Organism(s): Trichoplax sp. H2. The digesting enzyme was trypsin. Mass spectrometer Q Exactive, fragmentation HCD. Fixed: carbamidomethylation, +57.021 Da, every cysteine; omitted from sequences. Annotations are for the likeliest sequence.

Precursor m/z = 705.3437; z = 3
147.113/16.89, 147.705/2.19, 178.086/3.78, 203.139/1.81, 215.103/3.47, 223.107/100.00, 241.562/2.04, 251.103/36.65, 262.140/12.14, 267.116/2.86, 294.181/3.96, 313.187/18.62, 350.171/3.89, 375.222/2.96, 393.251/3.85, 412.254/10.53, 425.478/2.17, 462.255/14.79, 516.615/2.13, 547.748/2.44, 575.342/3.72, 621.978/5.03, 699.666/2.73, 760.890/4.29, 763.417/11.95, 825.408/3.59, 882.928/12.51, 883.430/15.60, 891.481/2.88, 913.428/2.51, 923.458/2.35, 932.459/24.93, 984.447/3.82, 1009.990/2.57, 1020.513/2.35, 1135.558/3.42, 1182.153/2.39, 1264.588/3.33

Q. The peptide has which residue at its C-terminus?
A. Lysine (K).

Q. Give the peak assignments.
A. {"147.113": "y1", "215.103": "VD internal", "223.107": "a2", "251.103": "b2", "262.140": "y2", "350.171": "b3", "375.222": "y3", "462.255": "y4", "547.748": "b9++", "575.342": "y5", "621.978": "y16+++", "699.666": "p-NH3+++", "760.890": "y13++", "763.417": "y7", "825.408": "y14++", "882.928": "y15++", "883.430": "y15++ isotope", "891.481": "y8", "923.458": "y16-H2O++", "932.459": "y16++", "984.447": "b17++", "1020.513": "y9", "1135.558": "y10", "1264.588": "y11"}

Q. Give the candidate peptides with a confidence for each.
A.
1) SYVDEKKEDEQSTLSIDK - secure, 99%